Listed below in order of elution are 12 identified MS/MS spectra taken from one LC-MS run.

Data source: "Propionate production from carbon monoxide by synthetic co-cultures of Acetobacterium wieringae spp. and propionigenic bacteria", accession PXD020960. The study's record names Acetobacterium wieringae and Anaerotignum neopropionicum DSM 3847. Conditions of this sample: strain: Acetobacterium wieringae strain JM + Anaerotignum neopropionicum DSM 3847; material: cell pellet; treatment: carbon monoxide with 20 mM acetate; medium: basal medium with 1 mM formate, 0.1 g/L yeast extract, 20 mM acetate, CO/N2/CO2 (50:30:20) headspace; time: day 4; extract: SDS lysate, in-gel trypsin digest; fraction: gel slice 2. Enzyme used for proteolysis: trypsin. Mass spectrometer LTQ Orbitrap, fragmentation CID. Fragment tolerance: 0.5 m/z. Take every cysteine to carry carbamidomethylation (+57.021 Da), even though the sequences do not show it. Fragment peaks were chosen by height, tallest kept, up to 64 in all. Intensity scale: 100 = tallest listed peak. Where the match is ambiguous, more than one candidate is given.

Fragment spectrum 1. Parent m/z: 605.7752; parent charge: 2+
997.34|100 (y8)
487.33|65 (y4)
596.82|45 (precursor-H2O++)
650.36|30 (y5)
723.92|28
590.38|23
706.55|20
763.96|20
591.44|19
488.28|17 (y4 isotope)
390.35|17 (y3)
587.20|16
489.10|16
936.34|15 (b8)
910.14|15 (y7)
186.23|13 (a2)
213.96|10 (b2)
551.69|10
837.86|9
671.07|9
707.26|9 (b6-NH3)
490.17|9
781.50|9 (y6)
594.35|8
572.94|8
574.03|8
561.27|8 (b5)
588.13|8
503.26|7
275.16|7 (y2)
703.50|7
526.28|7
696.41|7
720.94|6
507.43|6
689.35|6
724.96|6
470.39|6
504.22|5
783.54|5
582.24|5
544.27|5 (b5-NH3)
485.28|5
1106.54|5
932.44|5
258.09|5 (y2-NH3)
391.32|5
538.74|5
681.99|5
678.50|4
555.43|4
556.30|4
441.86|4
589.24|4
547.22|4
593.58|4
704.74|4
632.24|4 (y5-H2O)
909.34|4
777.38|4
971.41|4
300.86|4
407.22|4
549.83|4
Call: NVSEMYPDQK, 0.99
Modifications: none | Elemental formula: C51H79N13O19S | Protein match: Membrane lipoprotein TpN38(B) (CLNEO_12610, A0A136WFR7)

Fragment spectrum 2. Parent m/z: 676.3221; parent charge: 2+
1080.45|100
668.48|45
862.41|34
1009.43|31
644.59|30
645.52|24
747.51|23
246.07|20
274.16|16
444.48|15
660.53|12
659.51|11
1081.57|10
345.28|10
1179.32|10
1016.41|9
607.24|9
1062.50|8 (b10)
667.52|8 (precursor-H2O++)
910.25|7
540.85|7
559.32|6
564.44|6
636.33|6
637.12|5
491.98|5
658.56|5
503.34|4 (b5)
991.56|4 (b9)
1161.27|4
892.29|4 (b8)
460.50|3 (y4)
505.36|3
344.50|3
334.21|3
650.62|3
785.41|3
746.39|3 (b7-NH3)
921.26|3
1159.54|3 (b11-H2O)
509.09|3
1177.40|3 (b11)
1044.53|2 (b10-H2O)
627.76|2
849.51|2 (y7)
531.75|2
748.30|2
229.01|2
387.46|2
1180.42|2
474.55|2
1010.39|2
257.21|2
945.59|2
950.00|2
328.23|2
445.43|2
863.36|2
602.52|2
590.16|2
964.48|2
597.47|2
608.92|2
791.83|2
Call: KGAMDM(ox)LEVADR, 0.90
Modifications: oxidation on M6 | Elemental formula: C54H94N16O20S2 | Protein match: R-phenyllactate dehydratase subunit alpha (fldB, A0A136WE19)

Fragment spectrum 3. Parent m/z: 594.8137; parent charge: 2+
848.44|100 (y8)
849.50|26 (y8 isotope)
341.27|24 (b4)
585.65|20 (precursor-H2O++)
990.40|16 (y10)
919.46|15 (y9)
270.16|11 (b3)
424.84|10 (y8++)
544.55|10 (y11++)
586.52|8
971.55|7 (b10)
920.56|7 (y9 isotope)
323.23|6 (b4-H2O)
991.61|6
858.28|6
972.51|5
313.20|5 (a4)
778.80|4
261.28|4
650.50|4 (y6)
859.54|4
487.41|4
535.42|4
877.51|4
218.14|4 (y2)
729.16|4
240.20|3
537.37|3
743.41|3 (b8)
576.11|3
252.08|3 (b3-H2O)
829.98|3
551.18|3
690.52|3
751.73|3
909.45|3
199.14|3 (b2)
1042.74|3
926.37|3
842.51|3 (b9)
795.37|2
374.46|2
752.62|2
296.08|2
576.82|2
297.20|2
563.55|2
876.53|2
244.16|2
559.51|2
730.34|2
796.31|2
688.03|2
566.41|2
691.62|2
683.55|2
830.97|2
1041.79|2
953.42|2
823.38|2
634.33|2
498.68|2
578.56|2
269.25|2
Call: TPAAPTGFVEAK, 0.90
Modifications: none | Elemental formula: C54H85N13O17 | Protein match: 2,3-diketo-L-gulonate-binding periplasmic protein YiaO (yiaO_1, A0A136WHI4)

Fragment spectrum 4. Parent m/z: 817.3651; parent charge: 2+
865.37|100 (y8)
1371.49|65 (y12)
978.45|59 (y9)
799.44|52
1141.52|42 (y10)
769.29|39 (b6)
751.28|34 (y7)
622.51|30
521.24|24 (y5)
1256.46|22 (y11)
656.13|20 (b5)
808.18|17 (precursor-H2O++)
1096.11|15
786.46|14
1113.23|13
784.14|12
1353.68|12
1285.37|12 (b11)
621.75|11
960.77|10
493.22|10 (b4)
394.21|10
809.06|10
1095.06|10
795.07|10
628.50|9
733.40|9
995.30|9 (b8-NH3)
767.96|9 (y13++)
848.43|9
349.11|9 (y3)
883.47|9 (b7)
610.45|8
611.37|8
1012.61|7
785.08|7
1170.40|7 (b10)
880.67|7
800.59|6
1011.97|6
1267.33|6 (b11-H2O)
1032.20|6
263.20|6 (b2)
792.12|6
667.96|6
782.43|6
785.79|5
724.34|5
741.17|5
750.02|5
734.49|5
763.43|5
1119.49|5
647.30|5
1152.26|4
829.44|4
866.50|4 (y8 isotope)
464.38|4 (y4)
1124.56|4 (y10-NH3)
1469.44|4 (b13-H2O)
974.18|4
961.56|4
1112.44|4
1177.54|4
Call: VYDDYLNETGDTTK, 0.99
Modifications: none | Elemental formula: C70H104N16O29 | Protein match: Threonine synthase (thrC, A0A5D0WTP8)

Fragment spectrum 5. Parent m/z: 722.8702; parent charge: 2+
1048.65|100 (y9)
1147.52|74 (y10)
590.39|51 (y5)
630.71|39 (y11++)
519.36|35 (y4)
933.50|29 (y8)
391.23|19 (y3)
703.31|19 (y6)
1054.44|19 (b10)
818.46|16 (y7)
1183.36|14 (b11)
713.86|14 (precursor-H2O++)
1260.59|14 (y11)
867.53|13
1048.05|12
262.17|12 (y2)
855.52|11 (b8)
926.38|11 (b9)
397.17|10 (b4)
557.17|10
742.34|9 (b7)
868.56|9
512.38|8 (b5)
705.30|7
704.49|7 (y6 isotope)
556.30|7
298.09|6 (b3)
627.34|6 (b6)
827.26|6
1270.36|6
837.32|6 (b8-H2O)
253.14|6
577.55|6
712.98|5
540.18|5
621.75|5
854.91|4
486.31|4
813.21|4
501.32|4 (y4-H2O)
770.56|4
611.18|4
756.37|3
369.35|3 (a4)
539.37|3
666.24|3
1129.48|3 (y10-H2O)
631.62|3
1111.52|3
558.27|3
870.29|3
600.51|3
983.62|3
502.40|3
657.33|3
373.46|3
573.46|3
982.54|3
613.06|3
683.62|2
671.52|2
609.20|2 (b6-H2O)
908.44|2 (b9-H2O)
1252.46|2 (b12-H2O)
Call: IAIVDDDLAQESR, 0.99
Modifications: none | Elemental formula: C60H101N17O24 | Protein match: R-phenyllactate dehydratase beta subunit (fldC, A0A136WEH2)

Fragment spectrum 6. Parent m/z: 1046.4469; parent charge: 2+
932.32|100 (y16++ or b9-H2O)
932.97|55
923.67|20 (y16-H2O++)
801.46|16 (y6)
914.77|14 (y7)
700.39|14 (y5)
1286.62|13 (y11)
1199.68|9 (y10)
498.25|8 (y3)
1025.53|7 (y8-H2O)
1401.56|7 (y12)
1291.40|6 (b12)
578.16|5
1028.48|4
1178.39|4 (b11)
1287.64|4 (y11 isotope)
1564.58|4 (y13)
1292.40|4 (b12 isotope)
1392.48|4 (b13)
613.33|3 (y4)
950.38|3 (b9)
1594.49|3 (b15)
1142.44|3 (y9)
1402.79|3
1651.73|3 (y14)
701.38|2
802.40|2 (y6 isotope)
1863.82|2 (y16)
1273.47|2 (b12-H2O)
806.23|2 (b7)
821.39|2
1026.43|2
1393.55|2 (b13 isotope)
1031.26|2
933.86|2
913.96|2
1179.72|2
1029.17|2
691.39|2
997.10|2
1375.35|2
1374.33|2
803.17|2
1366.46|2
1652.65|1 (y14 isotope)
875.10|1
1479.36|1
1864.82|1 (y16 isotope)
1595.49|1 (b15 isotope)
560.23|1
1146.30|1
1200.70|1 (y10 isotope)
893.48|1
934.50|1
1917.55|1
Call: VEPDSYDSGVELTSDCYR, 0.99
Modifications: only the fixed ones | Elemental formula: C87H130N22O36S | Protein match: 2,3-diketo-L-gulonate-binding periplasmic protein YiaO (yiaO_1, A0A136WHI4)

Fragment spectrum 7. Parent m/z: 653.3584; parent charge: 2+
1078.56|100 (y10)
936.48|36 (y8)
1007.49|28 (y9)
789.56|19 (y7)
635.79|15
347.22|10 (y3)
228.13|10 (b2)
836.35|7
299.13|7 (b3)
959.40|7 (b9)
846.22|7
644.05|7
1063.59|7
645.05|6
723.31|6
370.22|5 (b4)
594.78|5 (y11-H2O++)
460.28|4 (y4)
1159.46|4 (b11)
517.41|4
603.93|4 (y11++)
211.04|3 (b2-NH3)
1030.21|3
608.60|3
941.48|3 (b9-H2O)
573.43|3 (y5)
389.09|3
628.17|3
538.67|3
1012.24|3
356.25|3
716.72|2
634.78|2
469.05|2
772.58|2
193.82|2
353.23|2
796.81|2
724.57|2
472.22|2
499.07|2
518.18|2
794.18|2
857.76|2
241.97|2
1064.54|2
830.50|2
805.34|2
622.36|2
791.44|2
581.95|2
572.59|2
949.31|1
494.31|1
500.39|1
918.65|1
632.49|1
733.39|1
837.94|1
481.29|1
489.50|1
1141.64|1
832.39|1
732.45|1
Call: VQAAFESIIAEK, 0.99
Modifications: none | Elemental formula: C59H96N14O19 | Protein match: NADH-quinone oxidoreductase subunit NuoF (FXB42_01830, A0A5D0WX77)

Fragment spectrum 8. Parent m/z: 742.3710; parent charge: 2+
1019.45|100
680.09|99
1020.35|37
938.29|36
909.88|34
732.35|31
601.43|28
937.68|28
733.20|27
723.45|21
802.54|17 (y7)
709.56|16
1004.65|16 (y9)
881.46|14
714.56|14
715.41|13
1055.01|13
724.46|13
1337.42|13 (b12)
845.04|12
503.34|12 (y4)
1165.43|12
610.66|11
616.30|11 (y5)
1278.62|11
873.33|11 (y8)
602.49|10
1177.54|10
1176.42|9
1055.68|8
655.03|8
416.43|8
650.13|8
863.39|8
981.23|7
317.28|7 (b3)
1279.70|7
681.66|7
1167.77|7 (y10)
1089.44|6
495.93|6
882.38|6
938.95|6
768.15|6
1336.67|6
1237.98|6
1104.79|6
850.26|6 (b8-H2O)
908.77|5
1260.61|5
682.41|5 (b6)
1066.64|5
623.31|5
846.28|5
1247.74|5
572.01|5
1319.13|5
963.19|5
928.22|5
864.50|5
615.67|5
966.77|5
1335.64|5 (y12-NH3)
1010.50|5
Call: MNAYMASVIEQVK, 0.90
Modifications: none | Elemental formula: C64H106N16O20S2 | Protein match: Glutamate dehydrogenase (gdh, A0A136WBS5)

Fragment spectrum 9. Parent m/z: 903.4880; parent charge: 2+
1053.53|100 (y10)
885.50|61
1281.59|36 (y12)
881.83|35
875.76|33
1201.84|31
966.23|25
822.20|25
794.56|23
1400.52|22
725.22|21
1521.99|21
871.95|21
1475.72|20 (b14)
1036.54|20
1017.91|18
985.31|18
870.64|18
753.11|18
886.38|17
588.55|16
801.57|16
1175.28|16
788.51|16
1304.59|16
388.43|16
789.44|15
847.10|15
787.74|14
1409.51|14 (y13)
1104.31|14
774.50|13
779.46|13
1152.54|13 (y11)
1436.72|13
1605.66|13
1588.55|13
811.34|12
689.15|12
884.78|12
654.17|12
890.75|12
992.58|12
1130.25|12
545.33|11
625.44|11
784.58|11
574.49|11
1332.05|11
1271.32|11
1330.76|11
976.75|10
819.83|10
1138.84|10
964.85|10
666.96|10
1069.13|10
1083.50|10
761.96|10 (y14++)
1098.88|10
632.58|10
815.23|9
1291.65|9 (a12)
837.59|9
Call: VAIIQEVSNDYSVGLAK, 0.99
Modifications: none | Elemental formula: C80H132N20O27

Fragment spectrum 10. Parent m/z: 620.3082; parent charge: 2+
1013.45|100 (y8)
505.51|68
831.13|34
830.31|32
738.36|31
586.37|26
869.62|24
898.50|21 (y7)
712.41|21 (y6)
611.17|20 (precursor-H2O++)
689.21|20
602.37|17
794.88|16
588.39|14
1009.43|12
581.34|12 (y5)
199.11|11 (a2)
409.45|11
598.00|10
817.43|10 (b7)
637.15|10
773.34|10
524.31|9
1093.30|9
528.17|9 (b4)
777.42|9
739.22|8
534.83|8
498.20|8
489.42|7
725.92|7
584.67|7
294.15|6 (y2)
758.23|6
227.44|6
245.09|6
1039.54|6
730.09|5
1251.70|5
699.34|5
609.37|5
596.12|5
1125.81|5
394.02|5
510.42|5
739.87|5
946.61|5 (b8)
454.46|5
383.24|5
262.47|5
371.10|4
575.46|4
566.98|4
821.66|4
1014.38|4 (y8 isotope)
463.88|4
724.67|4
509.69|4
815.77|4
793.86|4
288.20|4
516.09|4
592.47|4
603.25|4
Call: IIDWMASEFK, 0.99
Modifications: none | Elemental formula: C58H86N12O16S

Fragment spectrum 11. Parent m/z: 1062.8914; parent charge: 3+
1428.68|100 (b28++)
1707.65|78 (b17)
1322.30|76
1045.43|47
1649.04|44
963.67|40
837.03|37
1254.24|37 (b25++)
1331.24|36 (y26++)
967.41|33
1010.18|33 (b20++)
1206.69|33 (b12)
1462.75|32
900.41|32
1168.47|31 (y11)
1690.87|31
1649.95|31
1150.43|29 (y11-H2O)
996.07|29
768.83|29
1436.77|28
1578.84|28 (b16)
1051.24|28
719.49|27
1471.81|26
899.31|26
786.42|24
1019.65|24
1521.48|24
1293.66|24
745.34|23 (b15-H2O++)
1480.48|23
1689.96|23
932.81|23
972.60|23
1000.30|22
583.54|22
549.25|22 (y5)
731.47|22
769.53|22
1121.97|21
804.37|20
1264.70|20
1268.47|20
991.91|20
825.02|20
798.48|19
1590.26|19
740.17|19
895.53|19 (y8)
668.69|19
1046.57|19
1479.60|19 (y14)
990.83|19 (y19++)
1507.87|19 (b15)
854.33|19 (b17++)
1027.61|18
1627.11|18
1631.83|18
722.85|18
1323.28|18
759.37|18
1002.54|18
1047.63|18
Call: AILEVGGPENLIVTTAEPTIDSANTMFASPK, 0.90
Modifications: none | Elemental formula: C140H228N34O48S | Protein match: Aldehyde dehydrogenase EutE (sucD, A0A1F2PGT7)

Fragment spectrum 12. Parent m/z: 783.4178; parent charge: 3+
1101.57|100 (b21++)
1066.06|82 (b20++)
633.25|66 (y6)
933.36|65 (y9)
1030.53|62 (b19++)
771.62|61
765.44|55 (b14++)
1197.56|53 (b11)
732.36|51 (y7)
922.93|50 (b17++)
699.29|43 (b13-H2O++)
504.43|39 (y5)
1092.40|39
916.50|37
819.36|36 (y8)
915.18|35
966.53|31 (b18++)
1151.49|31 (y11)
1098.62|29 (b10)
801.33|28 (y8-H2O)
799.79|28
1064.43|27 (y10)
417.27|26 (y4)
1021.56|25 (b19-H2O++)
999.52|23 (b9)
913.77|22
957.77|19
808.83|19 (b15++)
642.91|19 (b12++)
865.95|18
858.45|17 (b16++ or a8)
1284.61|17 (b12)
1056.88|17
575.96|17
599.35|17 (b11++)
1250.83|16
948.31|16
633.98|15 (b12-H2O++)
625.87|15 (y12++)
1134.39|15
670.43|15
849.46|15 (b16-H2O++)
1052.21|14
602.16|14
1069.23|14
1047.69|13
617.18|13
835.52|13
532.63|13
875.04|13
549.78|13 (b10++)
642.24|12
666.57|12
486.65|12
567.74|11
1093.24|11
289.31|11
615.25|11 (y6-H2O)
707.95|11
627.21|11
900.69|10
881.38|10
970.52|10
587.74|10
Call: KIESILDSIVVSMNSVESQAAK, 0.99
Modifications: none | Elemental formula: C100H174N26O36S